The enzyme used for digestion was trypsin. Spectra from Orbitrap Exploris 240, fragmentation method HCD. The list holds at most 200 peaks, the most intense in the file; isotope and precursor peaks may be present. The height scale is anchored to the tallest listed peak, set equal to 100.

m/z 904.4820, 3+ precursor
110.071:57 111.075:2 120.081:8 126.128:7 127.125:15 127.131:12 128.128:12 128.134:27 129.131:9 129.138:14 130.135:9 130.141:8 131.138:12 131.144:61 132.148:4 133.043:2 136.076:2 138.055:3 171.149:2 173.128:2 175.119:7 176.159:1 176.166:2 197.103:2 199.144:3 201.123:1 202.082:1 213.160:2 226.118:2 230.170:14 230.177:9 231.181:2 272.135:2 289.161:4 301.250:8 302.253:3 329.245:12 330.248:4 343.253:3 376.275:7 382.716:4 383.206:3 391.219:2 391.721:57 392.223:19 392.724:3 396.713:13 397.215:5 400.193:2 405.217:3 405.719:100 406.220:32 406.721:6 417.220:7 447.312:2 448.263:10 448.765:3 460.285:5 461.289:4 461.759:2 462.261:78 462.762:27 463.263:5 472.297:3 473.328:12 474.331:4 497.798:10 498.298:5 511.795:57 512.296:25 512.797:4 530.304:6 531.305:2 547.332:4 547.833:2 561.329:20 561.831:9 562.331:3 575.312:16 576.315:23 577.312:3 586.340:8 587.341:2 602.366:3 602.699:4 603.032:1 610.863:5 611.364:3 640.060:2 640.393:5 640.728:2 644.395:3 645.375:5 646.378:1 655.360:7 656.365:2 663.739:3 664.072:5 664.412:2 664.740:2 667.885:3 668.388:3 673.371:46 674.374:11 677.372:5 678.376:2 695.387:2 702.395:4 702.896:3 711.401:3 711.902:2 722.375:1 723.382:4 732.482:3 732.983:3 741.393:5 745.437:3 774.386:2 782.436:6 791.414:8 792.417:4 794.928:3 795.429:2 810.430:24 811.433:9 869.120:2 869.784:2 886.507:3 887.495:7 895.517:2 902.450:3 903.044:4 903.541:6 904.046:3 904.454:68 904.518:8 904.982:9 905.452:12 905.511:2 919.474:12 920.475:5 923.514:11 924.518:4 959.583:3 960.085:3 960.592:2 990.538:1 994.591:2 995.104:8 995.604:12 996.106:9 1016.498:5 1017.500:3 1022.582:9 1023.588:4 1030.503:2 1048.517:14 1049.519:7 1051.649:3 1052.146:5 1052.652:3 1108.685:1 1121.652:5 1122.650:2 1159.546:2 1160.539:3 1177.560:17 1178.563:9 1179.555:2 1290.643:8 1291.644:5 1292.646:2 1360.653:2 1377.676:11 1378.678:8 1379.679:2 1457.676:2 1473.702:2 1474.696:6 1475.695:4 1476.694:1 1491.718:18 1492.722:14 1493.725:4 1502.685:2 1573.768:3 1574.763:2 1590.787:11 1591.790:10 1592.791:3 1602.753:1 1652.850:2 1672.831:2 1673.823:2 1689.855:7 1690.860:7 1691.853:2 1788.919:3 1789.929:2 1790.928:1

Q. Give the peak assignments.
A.
| m/z | ion |
|---|---|
| 405.719 | b5^2 |
| 462.261 | b6^2 |
| 131.144 | reporter ion |
| 110.071 | imm(H) |
| 511.795 | b7^2 |
| 673.371 | b4 |
| 406.220 | b5^2 13C |
| 462.762 | b6^2 13C |
| 128.134 | reporter ion |
| 512.296 | y4-H2O |
| 810.430 | b5 |
| 561.329 | b8^2 |
| 1491.718 | y12 |
| 1177.560 | y9 |
| 127.125 | reporter ion |
| 1048.517 | y8 |
| 1492.722 | y12 13C |
| 129.138 | reporter ion |
| 230.170 | intact tag |
| 396.713 | b5-H2O^2 |
| 128.128 | reporter ion |
| 127.131 | reporter ion |
| 919.474 | y7 |
| 131.138 | reporter ion |
| 1590.787 | y13 |
| 674.374 | b4 13C |
| 1377.676 | y11 |
| 923.514 | b6 |
| 1591.790 | y13 13C |
| 129.131 | reporter ion |
| 811.433 | b5 13C |
| 1178.563 | y9 13C |
| 561.831 | b8^2 13C |
| 130.135 | reporter ion |
| 1022.582 | b7 |
| 586.340 | b3 |
| 1290.643 | y10 |
| 791.414 | y6 |
| 130.141 | reporter ion |
| 120.081 | imm(F) |
| 1378.678 | y11 13C |
| 655.360 | b4-H2O |
| 175.119 | y1 |
| 1690.860 | y14 13C |
| 1049.519 | y8 13C |
| 1689.855 | y14 |
| 126.128 | reporter ion |
| 417.220 | y3 |
| 530.304 | y4 |
| 782.436 | a5 |
| 1474.696 | y12-NH3 |
| 406.721 | b5^2 13C2 |
| 610.863 | b9^2 |
| 645.375 | a4 |
| 1291.644 | y10 13C |
| 1121.652 | b8 |
| 397.215 | b5-H2O^2 13C |
| 677.372 | y5 |
| 463.263 | b6^2 13C2 |
| 920.475 | y7 13C |
| 132.148 | reporter ion 13C |
| 924.518 | b6 13C |
| 289.161 | y2 |
| 702.395 | b11-H2O^2 |
| 1475.695 | y12-NH3 13C |
| 1023.588 | b7 13C |
| 1493.725 | y12 13C2 |
| 792.417 | y6 13C |
| 1160.539 | y9-NH3 |
| 562.331 | b8^2 13C2 |
| 1573.768 | y13-NH3 |
| 472.297 | b2 |
| 343.253 | b1 |
| 611.364 | b9^2 13C |
| 902.450 | y7-NH3 |
| 667.885 | b10^2 |
| 702.896 | b11-H2O^2 13C |
| 668.388 | b10^2 13C |
| 1592.791 | y13 13C2 |
| 711.401 | b11^2 |
| 1788.919 | y15 |
| 199.144 | int VV |
| 1159.546 | y9-H2O |
| 1379.679 | y11 13C2 |
| 1672.831 | y14-NH3 |
| 774.386 | y6-NH3 |
| 272.135 | y2-NH3 |
| 213.160 | int LV |
| 1789.929 | y15 13C |
| 656.365 | b4-H2O 13C |
| 1574.763 | y13-NH3 13C |
| 1122.650 | b8 13C |
| 531.305 | y4 13C |
| 1691.853 | y14 13C2 |
| 400.193 | y3-NH3 |
| 678.376 | y5 13C |
| 1473.702 | y12-H2O |
| 111.075 | imm(H) 13C |
| 1360.653 | y11-NH3 |
| 711.902 | b11^2 13C |
| 171.149 | int VV-CO |
| 173.128 | int SL-CO |
| 994.591 | a7 |
| 587.341 | b3 13C |
| 1292.646 | y10 13C2 |
| 1673.823 | y14-NH3 13C |
| 895.517 | a6 |
| 1030.503 | y8-H2O |
| 202.082 | int NS |
| 1790.928 | y15 13C2 |
| 646.378 | a4 13C |
| 1476.694 | y12-NH3 13C2 |
| 201.123 | int SL |

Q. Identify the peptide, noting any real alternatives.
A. [TMT6plex]-LENSHLVVVNSLEEQNFLQNR [0.99]

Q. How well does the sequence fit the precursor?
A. Referenced to the computed m/z of 904.4820, the error is 0.0 ppm.

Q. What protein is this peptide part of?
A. C-type lectin domain family 10 member A (Clec10a, P49300), residues 203 to 223; number of other genes with the same peptide: 2.